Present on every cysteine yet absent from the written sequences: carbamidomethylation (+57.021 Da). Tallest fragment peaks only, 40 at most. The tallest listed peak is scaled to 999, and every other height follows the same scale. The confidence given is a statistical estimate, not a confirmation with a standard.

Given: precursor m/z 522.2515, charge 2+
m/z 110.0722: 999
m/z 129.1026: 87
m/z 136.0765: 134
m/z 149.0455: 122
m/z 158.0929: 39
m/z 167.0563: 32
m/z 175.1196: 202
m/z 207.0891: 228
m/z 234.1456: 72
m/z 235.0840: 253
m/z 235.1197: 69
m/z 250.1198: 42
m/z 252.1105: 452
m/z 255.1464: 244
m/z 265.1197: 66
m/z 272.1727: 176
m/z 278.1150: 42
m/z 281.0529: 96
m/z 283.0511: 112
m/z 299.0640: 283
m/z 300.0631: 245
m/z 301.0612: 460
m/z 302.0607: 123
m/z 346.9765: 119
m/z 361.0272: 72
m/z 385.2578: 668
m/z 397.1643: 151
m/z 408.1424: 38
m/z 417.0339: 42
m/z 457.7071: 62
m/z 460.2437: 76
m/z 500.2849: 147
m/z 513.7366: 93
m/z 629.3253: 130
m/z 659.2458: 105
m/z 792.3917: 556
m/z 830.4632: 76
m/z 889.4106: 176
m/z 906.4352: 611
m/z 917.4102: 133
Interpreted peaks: 110.0722 is imm H | 136.0765 is imm Y | 158.0929 is y1-NH3 | 175.1196 is y1 | 235.0840 is b2-NH3 | 250.1198 is NY-CO internal | 252.1105 is b2 | 255.1464 is y2-NH3 | 272.1727 is y2 | 278.1150 is NY internal | 385.2578 is y3 | 397.1643 is b3-H2O | 408.1424 is YED internal | 500.2849 is y4 | 513.7366 is precursor-NH3 2+ | 629.3253 is y5 | 659.2458 is b5 | 792.3917 is y6 | 889.4106 is y7-NH3 | 906.4352 is y7
Interpretation: HNYEDLPR (confident, 99%)
Formula: C45H66N14O15
Precursor error: +5.0 ppm
Intensity explained: 67%
Cleavages seen: 7 of 7
Protein match: Bile acid-CoA:amino acid N-acyltransferase (BAAT, Q14032)
Residues: 194-201
Organism: Homo sapiens
Measured neutral mass: 1042.488 Da
Order taken from the database: none

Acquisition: Sample origin: Homo sapiens. The fragments were produced by HCD.